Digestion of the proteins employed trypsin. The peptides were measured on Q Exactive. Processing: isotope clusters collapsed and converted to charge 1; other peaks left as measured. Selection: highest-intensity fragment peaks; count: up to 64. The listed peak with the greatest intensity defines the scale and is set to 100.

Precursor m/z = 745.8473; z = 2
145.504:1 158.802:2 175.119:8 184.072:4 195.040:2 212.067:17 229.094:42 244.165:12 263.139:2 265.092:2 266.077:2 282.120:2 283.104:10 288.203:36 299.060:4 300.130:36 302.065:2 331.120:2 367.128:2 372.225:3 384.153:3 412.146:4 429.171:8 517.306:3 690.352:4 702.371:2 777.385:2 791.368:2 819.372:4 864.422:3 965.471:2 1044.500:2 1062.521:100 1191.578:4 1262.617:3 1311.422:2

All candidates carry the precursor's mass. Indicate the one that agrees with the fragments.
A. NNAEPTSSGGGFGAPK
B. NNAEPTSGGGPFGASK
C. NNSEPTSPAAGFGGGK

Answer: A

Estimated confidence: near certain, 99%
Fragment assignments: y12 at 1062.521; b2 at 229.094; b3 at 300.130; b2-NH3 at 212.067; y2 at 244.165; b3-NH3 at 283.104; b4 at 429.171; y13 at 1191.578; b4-NH3 at 412.146; y8 at 690.352; y14 at 1262.617; y10 at 864.422; y4 at 372.225; y12-H2O at 1044.500; y11 at 965.471; b3-H2O at 282.120; y9 at 777.385